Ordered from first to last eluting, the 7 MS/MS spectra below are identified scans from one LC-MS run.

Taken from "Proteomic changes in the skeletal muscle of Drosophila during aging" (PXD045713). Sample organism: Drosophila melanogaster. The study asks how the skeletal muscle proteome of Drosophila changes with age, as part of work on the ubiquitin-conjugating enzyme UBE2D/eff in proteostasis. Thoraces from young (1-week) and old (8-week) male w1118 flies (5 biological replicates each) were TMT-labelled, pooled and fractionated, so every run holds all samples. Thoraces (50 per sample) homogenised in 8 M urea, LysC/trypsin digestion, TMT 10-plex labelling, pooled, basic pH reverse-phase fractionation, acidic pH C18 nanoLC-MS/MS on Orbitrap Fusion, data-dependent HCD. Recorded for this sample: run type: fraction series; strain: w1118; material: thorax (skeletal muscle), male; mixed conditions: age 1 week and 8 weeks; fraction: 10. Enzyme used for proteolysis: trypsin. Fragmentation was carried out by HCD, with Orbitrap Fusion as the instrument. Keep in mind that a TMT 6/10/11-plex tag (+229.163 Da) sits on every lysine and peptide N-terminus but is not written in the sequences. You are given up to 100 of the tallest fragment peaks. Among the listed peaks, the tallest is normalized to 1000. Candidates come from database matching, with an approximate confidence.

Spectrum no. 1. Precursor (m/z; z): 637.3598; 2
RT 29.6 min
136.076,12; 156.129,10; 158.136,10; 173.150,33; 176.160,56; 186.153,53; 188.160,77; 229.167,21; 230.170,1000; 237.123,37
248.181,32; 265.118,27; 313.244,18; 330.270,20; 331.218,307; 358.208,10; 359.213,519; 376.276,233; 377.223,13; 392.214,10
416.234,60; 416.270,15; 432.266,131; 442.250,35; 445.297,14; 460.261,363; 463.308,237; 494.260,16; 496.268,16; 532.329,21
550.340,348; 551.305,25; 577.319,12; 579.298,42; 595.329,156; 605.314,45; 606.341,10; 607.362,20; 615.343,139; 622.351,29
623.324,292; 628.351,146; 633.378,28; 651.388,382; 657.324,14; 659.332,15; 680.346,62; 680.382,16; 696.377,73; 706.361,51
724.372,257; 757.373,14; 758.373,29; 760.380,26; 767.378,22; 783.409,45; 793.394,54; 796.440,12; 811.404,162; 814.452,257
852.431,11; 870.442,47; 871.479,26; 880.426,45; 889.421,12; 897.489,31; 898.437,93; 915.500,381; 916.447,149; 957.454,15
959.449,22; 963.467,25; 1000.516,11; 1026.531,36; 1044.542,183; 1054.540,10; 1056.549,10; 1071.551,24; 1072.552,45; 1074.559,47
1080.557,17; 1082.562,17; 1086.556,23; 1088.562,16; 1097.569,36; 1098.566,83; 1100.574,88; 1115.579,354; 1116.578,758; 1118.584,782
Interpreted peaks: 136.076 (imm(Y)) | 230.170 (intact tag) | 237.123 (int. TY-28) | 265.118 (int. TY) | 331.218 (a(1)) | 359.213 (b(1)) | 376.276 (y(1)) | 432.266 (a(2)) | 442.250 (b(2)-18) | 445.297 (y(2)-18) | 460.261 (b(2)) | 463.308 (y(2)) | 532.329 (y(3)-18) | 550.340 (y(3)) | 595.329 (a(3)) | 605.314 (b(3)-18) | 623.324 (b(3)) | 628.351 (prec-18^2) | 633.378 (y(4)-18) | 651.388 (y(4)) | 696.377 (a(4)) | 706.361 (b(4)-18) | 724.372 (b(4)) | 783.409 (a(5)) | 793.394 (b(5)-18) | 796.440 (y(5)-18) | 811.404 (b(5)) | 814.452 (y(5)) | 870.442 (a(6)) | 880.426 (b(6)-18) | 897.489 (y(6)-18) | 898.437 (b(6)) | 915.500 (y(6))
First choice: ETYTSSK
P(correct): 0.90

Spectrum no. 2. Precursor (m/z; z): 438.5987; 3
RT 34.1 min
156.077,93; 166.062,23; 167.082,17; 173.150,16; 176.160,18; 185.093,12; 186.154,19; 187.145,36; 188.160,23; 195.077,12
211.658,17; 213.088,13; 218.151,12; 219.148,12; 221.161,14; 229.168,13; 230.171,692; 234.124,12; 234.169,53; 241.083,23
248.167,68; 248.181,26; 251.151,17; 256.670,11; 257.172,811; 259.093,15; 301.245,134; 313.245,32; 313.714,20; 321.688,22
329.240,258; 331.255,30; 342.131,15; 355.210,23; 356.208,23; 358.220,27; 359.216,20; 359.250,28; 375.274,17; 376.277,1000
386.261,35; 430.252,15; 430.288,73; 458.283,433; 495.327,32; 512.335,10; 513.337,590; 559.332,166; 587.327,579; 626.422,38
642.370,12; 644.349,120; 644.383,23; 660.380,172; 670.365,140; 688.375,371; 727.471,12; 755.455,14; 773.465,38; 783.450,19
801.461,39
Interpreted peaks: 230.171 (intact tag) | 241.083 (int. EE-18) | 251.151 (int. IH) | 257.172 (y(2)^2) | 259.093 (int. EE) | 301.245 (a(1)) | 313.714 (y(3)^2) | 329.240 (b(1)) | 359.250 (y(1)-17) | 376.277 (y(1)) | 430.288 (a(2)) | 458.283 (b(2)) | 495.327 (y(2)-18) | 513.337 (y(2)) | 559.332 (a(3)) | 587.327 (b(3)) | 626.422 (y(3)) | 660.380 (a(4)) | 670.365 (b(4)-18) | 688.375 (b(4)) | 727.471 (y(4)) | 773.465 (a(5)) | 783.450 (b(5)-18) | 801.461 (b(5))
First choice: VEETIHK
P(correct): 0.99

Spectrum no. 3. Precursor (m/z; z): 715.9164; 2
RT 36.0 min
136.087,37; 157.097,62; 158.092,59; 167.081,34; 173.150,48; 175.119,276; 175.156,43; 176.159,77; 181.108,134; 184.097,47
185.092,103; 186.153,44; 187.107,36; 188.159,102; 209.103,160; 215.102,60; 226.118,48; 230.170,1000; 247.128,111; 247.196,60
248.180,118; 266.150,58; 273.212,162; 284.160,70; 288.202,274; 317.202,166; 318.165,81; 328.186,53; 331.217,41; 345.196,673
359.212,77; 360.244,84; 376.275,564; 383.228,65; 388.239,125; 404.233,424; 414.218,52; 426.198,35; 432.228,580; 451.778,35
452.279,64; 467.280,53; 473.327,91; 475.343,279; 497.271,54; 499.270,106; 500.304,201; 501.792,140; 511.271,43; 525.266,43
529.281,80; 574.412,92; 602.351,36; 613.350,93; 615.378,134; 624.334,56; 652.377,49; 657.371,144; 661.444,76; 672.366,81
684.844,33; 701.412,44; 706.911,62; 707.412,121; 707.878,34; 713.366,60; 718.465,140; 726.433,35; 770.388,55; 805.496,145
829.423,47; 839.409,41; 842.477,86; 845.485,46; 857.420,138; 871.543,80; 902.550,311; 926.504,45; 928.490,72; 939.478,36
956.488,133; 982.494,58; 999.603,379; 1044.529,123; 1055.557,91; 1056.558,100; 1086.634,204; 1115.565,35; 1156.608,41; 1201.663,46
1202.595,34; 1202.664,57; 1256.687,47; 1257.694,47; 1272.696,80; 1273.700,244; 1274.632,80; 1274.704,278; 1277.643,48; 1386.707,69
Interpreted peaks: 157.097 (int. SP-28) | 167.081 (int. SP-18) | 185.092 (int. SP) | 187.107 (int. SV) | 230.170 (intact tag) | 317.202 (a(1)) | 345.196 (b(1)) | 376.275 (y(1)) | 404.233 (a(2)) | 414.218 (b(2)-18) | 426.198 (int. PPSGS) | 432.228 (b(2)) | 451.778 (y(7)^2) | 475.343 (y(2)) | 500.304 (y(8)^2) | 511.271 (b(3)-18) | 525.266 (int. PPSGSV) | 529.281 (b(3)) | 574.412 (y(3)) | 661.444 (y(4)) | 706.911 (prec-18^2) | 713.366 (b(5)) | 718.465 (y(5)) | 770.388 (b(6)) | 805.496 (y(6)) | 829.423 (a(7)) | 839.409 (b(7)-18) | 857.420 (b(7)) | 902.550 (y(7)) | 928.490 (a(8)) | 956.488 (b(8)) | 999.603 (y(8)) | 1055.557 (b(9)) | 1056.558 (b(9) iso1) | 1086.634 (y(9))
First choice: DSPPSGSVVK
P(correct): 0.99

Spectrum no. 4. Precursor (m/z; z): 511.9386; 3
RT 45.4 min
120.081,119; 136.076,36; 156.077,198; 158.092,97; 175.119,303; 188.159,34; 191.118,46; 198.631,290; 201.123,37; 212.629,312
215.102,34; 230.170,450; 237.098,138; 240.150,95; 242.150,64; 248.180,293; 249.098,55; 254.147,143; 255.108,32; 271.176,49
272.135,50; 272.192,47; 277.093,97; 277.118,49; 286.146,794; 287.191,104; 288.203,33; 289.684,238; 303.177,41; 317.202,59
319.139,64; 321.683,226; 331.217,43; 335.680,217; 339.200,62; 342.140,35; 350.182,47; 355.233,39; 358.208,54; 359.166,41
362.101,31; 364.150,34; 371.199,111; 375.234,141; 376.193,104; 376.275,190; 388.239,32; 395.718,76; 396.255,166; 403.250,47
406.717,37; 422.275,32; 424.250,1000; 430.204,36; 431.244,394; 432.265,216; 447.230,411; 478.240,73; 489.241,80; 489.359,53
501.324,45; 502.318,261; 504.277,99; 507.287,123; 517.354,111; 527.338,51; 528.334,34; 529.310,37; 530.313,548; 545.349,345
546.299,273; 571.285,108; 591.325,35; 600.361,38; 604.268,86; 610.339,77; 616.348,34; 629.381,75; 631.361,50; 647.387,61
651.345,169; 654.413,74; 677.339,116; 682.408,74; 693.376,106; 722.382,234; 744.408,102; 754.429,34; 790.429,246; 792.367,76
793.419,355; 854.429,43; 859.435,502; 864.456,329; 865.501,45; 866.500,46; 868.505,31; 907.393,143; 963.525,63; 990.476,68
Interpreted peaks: 120.081 (imm(F)) | 158.092 (y(1)-17) | 175.119 (y(1)) | 212.629 (b(2)^2) | 230.170 (intact tag) | 242.150 (int. VAA) | 271.176 (y(2)-17) | 286.146 (b(3)^2) | 287.191 (b(1)) | 288.203 (y(2)) | 335.680 (b(4)^2) | 358.208 (y(3)-17) | 364.150 (int. FES) | 371.199 (b(5)^2) | 375.234 (y(3)) | 396.255 (a(2)) | 406.717 (b(6)^2) | 424.250 (b(2)) | 504.277 (y(4)) | 507.287 (b(3)-64) | 571.285 (b(3)) | 651.345 (y(5)) | 722.382 (y(6)) | 793.419 (y(7)) | 864.456 (y(8)) | 963.525 (y(9))
First choice: GHM[+15.9949]VAAAFESLR
P(correct): 0.99

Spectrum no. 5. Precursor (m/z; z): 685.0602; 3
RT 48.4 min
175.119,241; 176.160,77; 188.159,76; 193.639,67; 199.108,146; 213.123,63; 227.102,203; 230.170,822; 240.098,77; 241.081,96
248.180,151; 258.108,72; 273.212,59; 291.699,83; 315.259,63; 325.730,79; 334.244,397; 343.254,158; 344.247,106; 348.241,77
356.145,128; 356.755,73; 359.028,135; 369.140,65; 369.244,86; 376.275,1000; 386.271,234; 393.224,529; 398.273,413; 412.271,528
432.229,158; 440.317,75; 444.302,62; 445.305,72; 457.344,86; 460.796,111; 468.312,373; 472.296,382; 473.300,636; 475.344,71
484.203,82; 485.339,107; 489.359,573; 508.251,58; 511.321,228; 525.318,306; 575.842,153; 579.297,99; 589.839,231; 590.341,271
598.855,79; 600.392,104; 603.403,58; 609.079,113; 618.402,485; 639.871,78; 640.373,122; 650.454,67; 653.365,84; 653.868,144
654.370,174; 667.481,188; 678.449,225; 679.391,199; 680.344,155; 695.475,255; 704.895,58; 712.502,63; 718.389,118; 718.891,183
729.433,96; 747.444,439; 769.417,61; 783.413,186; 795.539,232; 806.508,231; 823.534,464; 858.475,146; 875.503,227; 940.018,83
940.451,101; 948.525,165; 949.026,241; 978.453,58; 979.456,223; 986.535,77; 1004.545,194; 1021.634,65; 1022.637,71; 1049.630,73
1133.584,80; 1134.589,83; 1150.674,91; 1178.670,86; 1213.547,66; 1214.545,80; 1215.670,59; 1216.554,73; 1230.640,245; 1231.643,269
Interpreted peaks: 193.639 (b(1)^2) | 199.108 (int. PE-28) | 227.102 (int. PE) | 230.170 (intact tag) | 240.098 (int. EQ-18) | 258.108 (int. EQ) | 291.699 (b(3)^2) | 348.241 (b(4)^2) | 356.145 (int. PEE) | 376.275 (y(1)) | 386.271 (b(1)) | 412.271 (b(5)^2) | 457.344 (a(2)) | 460.796 (b(6)^2) | 468.312 (b(2)-17) | 484.203 (int. QPEE) | 485.339 (b(2)) | 489.359 (y(2)) | 525.318 (b(7)^2) | 589.839 (b(8)^2) | 590.341 (b(8)^2 iso1) | 600.392 (y(3)-18) | 618.402 (y(3)) | 653.868 (b(9)^2) | 654.370 (b(9)^2 iso1) | 667.481 (a(4)) | 678.449 (b(4)-17) | 679.391 (prec-17^3) | 695.475 (b(4)) | 718.389 (b(10)^2) | 718.891 (b(10)^2 iso1) | 729.433 (y(4)-18) | 747.444 (y(4)) | 795.539 (a(5)) | 806.508 (b(5)-17) | 823.534 (b(5)) | 858.475 (y(5)-17) | 875.503 (y(5)) | 986.535 (y(6)-18) | 1004.545 (y(6)) | 1021.634 (a(7)) | 1022.637 (a(7) iso1) | 1049.630 (b(7)) | 1133.584 (y(7)) | 1134.589 (y(7) iso1) | 1150.674 (a(8)) | 1178.670 (b(8)) | 1230.640 (y(8)) | 1231.643 (y(8) iso1)
First choice: RVPIQPEEQEELK
P(correct): 0.99

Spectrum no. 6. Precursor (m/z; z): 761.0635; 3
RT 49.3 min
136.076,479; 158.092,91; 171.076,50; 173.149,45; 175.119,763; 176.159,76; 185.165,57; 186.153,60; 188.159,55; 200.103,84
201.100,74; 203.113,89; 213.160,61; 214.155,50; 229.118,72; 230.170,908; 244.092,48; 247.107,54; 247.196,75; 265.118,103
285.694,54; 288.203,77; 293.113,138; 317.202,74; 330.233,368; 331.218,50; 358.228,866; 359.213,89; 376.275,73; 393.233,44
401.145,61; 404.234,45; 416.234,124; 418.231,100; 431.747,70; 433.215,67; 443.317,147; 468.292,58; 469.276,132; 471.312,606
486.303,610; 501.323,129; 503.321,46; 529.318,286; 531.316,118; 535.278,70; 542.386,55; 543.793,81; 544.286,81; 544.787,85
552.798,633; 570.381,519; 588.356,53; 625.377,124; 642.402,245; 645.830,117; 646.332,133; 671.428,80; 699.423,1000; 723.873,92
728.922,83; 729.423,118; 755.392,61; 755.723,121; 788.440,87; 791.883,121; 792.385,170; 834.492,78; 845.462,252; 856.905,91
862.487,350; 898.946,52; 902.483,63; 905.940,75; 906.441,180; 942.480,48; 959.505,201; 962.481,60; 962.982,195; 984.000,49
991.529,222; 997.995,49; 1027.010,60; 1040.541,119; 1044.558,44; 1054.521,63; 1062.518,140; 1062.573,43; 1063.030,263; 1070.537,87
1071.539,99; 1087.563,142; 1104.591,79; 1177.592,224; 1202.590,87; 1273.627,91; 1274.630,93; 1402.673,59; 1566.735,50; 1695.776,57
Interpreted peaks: 136.076 (imm(Y)) | 158.092 (y(1)-17) | 175.119 (y(1)) | 185.165 (int. IV-28) | 213.160 (int. IV) | 229.118 (int. VE) | 230.170 (intact tag) | 244.092 (int. DQ) | 265.118 (int. EY-28) | 288.203 (y(2)) | 293.113 (int. EY) | 330.233 (a(1)) | 358.228 (b(1)) | 431.747 (y(7)^2) | 443.317 (a(2)) | 468.292 (y(4)-18) | 469.276 (y(4)-17) | 471.312 (b(2)) | 486.303 (y(4)) | 542.386 (a(3)) | 543.793 (y(9)-18^2) | 544.286 (y(9)-17^2) | 544.787 (y(9)-17^2 iso1) | 552.798 (y(9)^2) | 570.381 (b(3)) | 625.377 (y(5)-17) | 642.402 (y(5)) | 645.830 (y(11)^2) | 646.332 (y(11)^2 iso1) | 671.428 (a(4)) | 699.423 (b(4)) | 755.392 (prec-17^3) | 755.723 (prec-17^3 iso1) | 788.440 (y(6)-17) | 791.883 (y(13)^2) | 792.385 (y(13)^2 iso1) | 834.492 (a(5)) | 845.462 (b(5)-17) | 862.487 (b(5)) | 905.940 (y(15)^2) | 959.505 (y(8)-17) | 962.481 (y(16)^2) | 991.529 (b(6)) | 1044.558 (b(7)-18) | 1062.573 (b(7)) | 1087.563 (y(9)-17) | 1104.591 (y(9)) | 1177.592 (b(8)) | 1202.590 (y(10)-17) | 1273.627 (y(11)-17) | 1274.630 (y(11)-17 iso1) | 1402.673 (b(10)-17)
First choice: QIVEYEADQNGYRPTIR
P(correct): 0.99

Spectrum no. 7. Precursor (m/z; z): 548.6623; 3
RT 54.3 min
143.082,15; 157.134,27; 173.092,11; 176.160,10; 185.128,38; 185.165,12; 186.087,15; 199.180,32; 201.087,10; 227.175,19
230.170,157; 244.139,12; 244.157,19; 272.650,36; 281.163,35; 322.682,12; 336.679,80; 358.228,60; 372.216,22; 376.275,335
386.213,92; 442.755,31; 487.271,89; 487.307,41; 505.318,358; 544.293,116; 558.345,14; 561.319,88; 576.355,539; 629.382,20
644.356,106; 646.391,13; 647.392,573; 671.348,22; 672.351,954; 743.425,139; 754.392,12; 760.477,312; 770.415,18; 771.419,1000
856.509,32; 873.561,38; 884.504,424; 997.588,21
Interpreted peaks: 143.082 (int. AA) | 157.134 (int. IA-28) | 173.092 (int. AE-28) | 185.128 (int. IA) | 186.087 (int. GQ) | 199.180 (int. II-28) | 201.087 (int. AE) | 227.175 (int. II) | 230.170 (intact tag) | 244.157 (y(2)-18^2) | 358.228 (b(1)) | 376.275 (y(1)) | 487.271 (b(2)) | 487.307 (y(2)-18) | 505.318 (y(2)) | 544.293 (b(3)) | 558.345 (y(3)-18) | 576.355 (y(3)) | 629.382 (y(4)-18) | 644.356 (a(4)) | 647.392 (y(4)) | 672.351 (b(4)) | 743.425 (a(5)) | 754.392 (b(5)-17) | 760.477 (y(5)) | 771.419 (b(5)) | 856.509 (a(6)) | 873.561 (y(6)) | 884.504 (b(6)) | 997.588 (b(7))
First choice: QEGQVIIAAEK
P(correct): 0.99